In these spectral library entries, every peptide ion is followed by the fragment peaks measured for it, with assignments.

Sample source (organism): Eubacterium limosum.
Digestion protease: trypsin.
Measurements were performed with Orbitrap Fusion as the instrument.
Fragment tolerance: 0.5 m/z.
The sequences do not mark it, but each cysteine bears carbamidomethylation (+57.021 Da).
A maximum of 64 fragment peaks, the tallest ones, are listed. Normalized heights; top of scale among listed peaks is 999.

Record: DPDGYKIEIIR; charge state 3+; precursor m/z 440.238
175.19 = 27 = y1
185.11 = 102 = a2
195.13 = 28 = b2-H2O
213.12 = 90 = b2
243.22 = 16
249.20 = 16
288.27 = 53 = y2
310.15 = 30 = b3-H2O
322.28 = 61 = y5 2+
322.94 = 15
328.20 = 92 = b3
339.85 = 19
348.89 = 20
362.72 = 45
369.70 = 22
371.76 = 51
381.33 = 22
383.42 = 35
385.27 = 21 = b4
386.40 = 97 = y6 2+ or b7-H2O 2+
395.21 = 17
396.21 = 49
398.63 = 38
399.44 = 41
401.34 = 132 = y3
402.14 = 553 = y10 3+
403.88 = 31
404.73 = 392
408.79 = 23
414.76 = 89
421.17 = 18
422.77 = 29
428.77 = 387
429.86 = 163
430.92 = 32
434.41 = 224 = prec-H2O 3+
454.99 = 18
459.93 = 39
468.04 = 93 = y7 2+
496.31 = 359 = y8 2+
496.95 = 190
530.35 = 126 = y4
531.33 = 35 = y4 iso1
545.12 = 54
548.19 = 29 = b5
554.00 = 999 = y9 2+
554.90 = 77
556.33 = 21
558.60 = 20
559.45 = 19
565.89 = 16
579.31 = 78
599.32 = 24
602.52 = 32 = y10 2+
603.39 = 39
606.49 = 36
621.47 = 33
643.43 = 50 = y5
655.31 = 15
666.41 = 34
676.29 = 35 = b6
677.29 = 16 = b6 iso1
678.49 = 20
712.42 = 18
Confidence in the match: firm, 99%

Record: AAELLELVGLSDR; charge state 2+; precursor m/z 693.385
262.19 = 43
290.17 = 110 = y2
357.13 = 42
364.13 = 37
377.25 = 282 = y3
378.15 = 114
449.12 = 45
490.29 = 528 = y4
491.15 = 70 = y4 iso1
494.23 = 78
498.32 = 260 = b5
499.29 = 90 = b5 iso1
526.36 = 51
547.33 = 999 = y5
548.36 = 111 = y5 iso1
565.33 = 34
600.89 = 40
606.51 = 32
627.21 = 79
636.91 = 78
640.30 = 32
646.42 = 197 = y6
652.19 = 77
663.36 = 54
666.80 = 63
667.43 = 153
672.47 = 150
675.44 = 97
684.55 = 673 = prec-H2O 2+
712.38 = 162
713.28 = 95
740.58 = 193 = b7
741.46 = 128
759.54 = 45 = y7
768.37 = 47
798.31 = 32
804.56 = 98
811.57 = 135 = a8
821.37 = 51
822.66 = 51
825.41 = 134
826.11 = 38
833.25 = 40
839.55 = 892 = b8
840.53 = 354 = b8 iso1
878.66 = 42 = b9-H2O
888.56 = 303 = y8
889.62 = 103 = y8 iso1
893.58 = 157
894.22 = 41
896.57 = 383 = b9
897.57 = 321
938.67 = 72
1002.81 = 72
1009.54 = 520 = b10
1010.67 = 132 = b10 iso1
1024.51 = 37
1078.76 = 59 = b11-H2O
1096.79 = 254 = b11 or y10-H2O
1097.59 = 121
1101.54 = 133
1125.90 = 36
1193.77 = 44 = b12-H2O
1211.96 = 32
Confidence in the match: firm, 99%